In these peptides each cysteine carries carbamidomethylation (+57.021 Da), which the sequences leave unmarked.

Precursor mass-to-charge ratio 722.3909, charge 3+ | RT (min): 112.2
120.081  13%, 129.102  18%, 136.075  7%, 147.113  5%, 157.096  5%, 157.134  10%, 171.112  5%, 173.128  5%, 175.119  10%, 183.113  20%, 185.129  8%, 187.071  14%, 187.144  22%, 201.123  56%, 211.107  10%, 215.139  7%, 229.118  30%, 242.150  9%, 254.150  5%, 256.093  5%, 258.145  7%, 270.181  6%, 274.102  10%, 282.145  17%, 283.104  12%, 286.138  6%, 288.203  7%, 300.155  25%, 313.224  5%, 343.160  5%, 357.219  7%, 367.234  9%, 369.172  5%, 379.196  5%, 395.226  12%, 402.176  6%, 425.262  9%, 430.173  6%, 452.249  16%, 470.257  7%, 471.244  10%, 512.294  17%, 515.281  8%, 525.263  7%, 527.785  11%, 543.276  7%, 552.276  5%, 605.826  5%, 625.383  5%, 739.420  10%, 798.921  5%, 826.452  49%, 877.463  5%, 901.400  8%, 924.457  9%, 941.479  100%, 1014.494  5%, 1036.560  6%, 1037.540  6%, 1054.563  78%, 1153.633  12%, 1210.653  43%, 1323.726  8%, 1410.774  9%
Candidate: EVALGVGESLGVIN[Deamidated]SNLSHLR - high, 99%
Chemical formula: C93H157N27O32
Monoisotopic mass: 2164.1488 Da
Precursor error: +1.0 ppm
Bond coverage: 17 of 20
Precursor neutral mass: 2164.151 Da
Order taken from the database: E1-V2, L4-G5, G7-E8
Fragment assignments: 175.119 = y1, 288.203 = y2, 425.262 = y3, 512.294 = y4, 625.383 = y5, 739.420 = y6, 826.452 = y7, 941.479 = y8, 471.244 = y8 2+, 1054.563 = y9, 527.785 = y9 2+, 1153.633 = y10, 1210.653 = y11, 605.826 = y11 2+, 1323.726 = y12, 1410.774 = y13, 798.921 = y15 2+, 229.118 = b2, 300.155 = b3, 470.257 = b5, 924.457 = y8-NH3, 1036.560 = y9-H2O, 1037.540 = y9-NH3, 211.107 = b2-H2O, 282.145 = b3-H2O, 395.226 = b4-H2O, 452.249 = b5-H2O, 201.123 = a2, 129.102 = internal-GV-CO, 157.096 = internal-GV, 157.134 = internal-AL-CO, 171.112 = internal-VA, 185.129 = internal-AL, 187.071 = internal-GE, 242.150 = internal-ALG, 256.093 = internal-GES-H2O, 258.145 = internal-SLG, 270.181 = internal-LGV, 274.102 = internal-GES, 286.138 = internal-VGE, 343.160 = internal-GVGE

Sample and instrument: The specimen is from Helicobacter cinaedi CCUG 18818 = ATCC BAA-847. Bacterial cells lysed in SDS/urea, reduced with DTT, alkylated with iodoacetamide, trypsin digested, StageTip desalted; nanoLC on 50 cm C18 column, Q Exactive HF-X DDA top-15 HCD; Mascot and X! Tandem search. Sample conditions: strain: ATCC BAA-847. Peptides were produced with trypsin as the protease.